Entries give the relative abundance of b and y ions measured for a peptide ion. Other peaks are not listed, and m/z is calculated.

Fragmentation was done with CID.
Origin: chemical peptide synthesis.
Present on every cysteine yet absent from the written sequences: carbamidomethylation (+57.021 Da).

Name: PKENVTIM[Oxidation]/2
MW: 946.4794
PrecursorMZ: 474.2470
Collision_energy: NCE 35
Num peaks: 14
166.05 64 y1
226.15 9 b2
279.14 34 y2
355.20 5 b3
380.18 54 y3
391.72 10 b7(2+)
425.72 2 y7(2+)
479.25 1 y4
568.31 92 b5
593.30 3 y5
669.36 33 b6
722.34 5 y6
782.44 100 b7
850.43 4 y7

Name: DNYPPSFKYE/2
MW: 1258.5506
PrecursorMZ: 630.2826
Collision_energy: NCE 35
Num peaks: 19
230.08 18 b2
311.12 4 y2
393.14 19 b3
434.22 8 y7(2+)
439.22 6 y3
490.19 2 b4
515.75 11 y8(2+)
556.76 9 b9(2+)
572.77 6 y9(2+)
586.29 4 y4
587.25 2 b5
673.32 2 y5
674.28 1 b6
770.37 13 y6
821.35 6 b7
867.42 100 y7
949.44 5 b8
1030.49 5 y8
1112.50 6 b9

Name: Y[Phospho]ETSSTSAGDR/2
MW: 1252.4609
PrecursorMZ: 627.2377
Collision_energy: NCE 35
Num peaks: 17
290.15 8 y2
347.17 31 y3
373.08 31 b2
418.20 32 y4
441.20 9 y9(2+)
474.13 17 b3
505.24 41 y5
561.16 18 b4
606.28 37 y6
648.19 4 b5
693.32 38 y7
749.24 9 b6
780.35 13 y8
836.27 22 b7
881.40 100 y9
907.31 10 b8
1079.36 4 b10

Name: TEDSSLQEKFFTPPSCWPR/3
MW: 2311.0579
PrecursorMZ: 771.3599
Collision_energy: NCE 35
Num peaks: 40
231.10 3 b2
272.17 2 y2
346.12 1 b3
401.69 7 y6(2+)
433.16 2 b4
450.21 100 y7(2+)
458.25 4 y3
500.74 22 y8(2+)
509.74 2 b9(2+)
520.19 2 b5
574.27 4 y9(2+)
583.27 7 b10(2+)
618.28 5 y4
633.27 8 b6
647.81 12 y10(2+)
656.81 15 b11(2+)
705.31 11 y5
707.33 53 b12(2+)
711.85 3 y11(2+)
755.86 10 b13(2+)
802.37 44 y6
804.38 4 b14(2+)
840.40 11 y13(2+)
890.37 7 b8
896.95 5 y14(2+)
899.42 91 y7
927.91 4 b16(2+)
940.46 8 y15(2+)
983.98 9 y16(2+)
1000.47 28 y8
1018.47 6 b9
1020.95 2 b17(2+)
1041.49 54 y17(2+)
1069.48 4 b18(2+)
1106.01 1 y18(2+)
1147.54 4 y9
1165.54 9 b10
1294.60 1 y10
1312.61 11 b11
1413.65 37 b12

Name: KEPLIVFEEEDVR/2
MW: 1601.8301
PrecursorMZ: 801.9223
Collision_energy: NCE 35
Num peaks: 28
258.14 7 b2
274.19 44 y2
389.21 4 y3
414.25 6 b7(2+)
468.28 4 b4
518.26 6 y4
543.30 2 b9(2+)
568.29 1 y9(2+)
581.37 21 b5
624.83 1 y10(2+)
647.30 13 y5
673.35 45 y11(2+)
680.43 20 b6
714.87 4 b12(2+)
737.87 25 y12(2+)
776.34 23 y6
827.50 7 b7
923.41 77 y7
956.55 6 b8
1022.48 96 y8
1085.59 7 b9
1135.56 38 y9
1214.63 5 b10
1248.65 4 y10
1329.66 80 b11
1345.70 100 y11
1428.73 3 b12
1474.74 13 y12

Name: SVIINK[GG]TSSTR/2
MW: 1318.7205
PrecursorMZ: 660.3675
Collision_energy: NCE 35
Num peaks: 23
187.11 3 b2
276.17 6 y2
300.19 30 b3
363.20 12 y3
385.23 4 b6(2+)
397.21 2 y6(2+)
413.28 10 b4
450.23 26 y4
454.23 14 y7(2+)
510.78 49 y8(2+)
527.32 3 b5
551.28 44 y5
567.32 100 y9(2+)
616.85 2 y10(2+)
769.46 15 b6
793.42 24 y6
870.50 9 b7
907.46 69 y7
957.54 6 b8
1020.54 38 y8
1044.57 3 b9
1133.63 11 y9
1145.62 4 b10

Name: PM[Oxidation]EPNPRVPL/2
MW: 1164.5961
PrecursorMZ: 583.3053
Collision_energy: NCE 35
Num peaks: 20
229.15 33 y2
245.10 26 b2
328.22 7 y3
374.14 36 b3
396.74 5 y7(2+)
419.70 9 b7(2+)
461.26 3 y8(2+)
469.23 16 b8(2+)
471.19 3 b4
484.32 7 y4
517.76 25 b9(2+)
534.78 10 y9(2+)
682.29 2 b6
695.42 5 y6
792.47 100 y7
838.39 9 b7
921.52 43 y8
937.46 54 b8
1034.51 1 b9
1068.55 4 y9

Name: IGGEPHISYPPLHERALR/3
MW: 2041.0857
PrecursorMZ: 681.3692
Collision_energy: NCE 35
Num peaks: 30
228.13 1 b3
258.17 2 y4(2+)
357.18 5 b4
359.24 2 y3
496.29 3 y8(2+)
515.34 4 y4
526.26 2 b10(2+)
544.82 30 y9(2+)
574.79 3 b11(2+)
591.29 10 b6
626.35 9 y10(2+)
631.33 1 b12(2+)
644.38 38 y5
669.87 90 y11(2+)
699.86 1 b13(2+)
704.37 14 b7
726.41 69 y12(2+)
764.38 4 b14(2+)
791.40 5 b8
794.94 16 y13(2+)
842.43 3 b15(2+)
843.47 100 y14(2+)
877.95 3 b16(2+)
894.53 2 y7
907.99 3 y15(2+)
934.49 10 b17(2+)
936.50 8 y16(2+)
954.47 5 b9
965.01 17 y17(2+)
1527.76 1 b14

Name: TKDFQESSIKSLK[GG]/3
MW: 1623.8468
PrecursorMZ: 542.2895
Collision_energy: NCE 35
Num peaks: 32
230.15 9 b2
261.16 30 y1
310.66 3 b5(2+)
345.18 4 b3
351.73 3 y5(2+)
374.24 4 y2
375.18 9 b6(2+)
395.25 6 y6(2+)
418.69 7 b7(2+)
438.76 19 y7(2+)
461.27 26 y3
462.21 5 b8(2+)
492.25 13 b4
503.28 4 y8(2+)
518.75 5 b9(2+)
567.31 4 y9(2+)
582.80 7 b10(2+)
589.37 23 y4
620.30 7 b5
626.31 5 b11(2+)
640.85 15 y10(2+)
682.86 100 b12(2+)
698.36 31 y11(2+)
702.45 15 y5
749.35 12 b6
762.41 2 y12(2+)
789.48 17 y6
836.38 4 b7
876.51 7 y7
923.41 5 b8
1005.56 2 y8
1036.49 6 b9

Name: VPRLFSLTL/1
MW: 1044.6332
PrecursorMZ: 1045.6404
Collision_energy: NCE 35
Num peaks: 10
353.23 13 b3
466.31 7 b4
580.33 1 y5
613.38 9 b5
693.42 4 y6
700.41 10 b6
813.50 22 b7
849.52 100 y7
914.55 66 b8
946.57 14 y8

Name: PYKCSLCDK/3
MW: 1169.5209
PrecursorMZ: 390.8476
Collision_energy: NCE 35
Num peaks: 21
131.57 1 y2(2+)
147.11 13 y1
195.11 2 b3(2+)
261.12 10 b2
262.14 6 y2
268.13 3 y4(2+)
275.13 9 b4(2+)
311.65 1 y5(2+)
318.64 2 b5(2+)
375.19 11 b6(2+)
422.17 36 y3
455.20 3 b7(2+)
455.71 28 y7(2+)
512.71 47 b8(2+)
535.25 12 y4
537.24 100 y8(2+)
549.25 3 b4
622.29 10 y5
636.28 2 b5
749.37 3 b6
782.32 11 y6

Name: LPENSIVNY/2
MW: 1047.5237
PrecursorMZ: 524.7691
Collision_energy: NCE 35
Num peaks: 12
182.08 35 y1
296.12 58 y2
340.19 2 b3
395.19 29 y3
454.23 2 b4
508.28 7 y4
541.26 5 b5
595.31 2 y5
654.35 53 b6
709.35 2 y6
753.41 100 b7
867.46 77 b8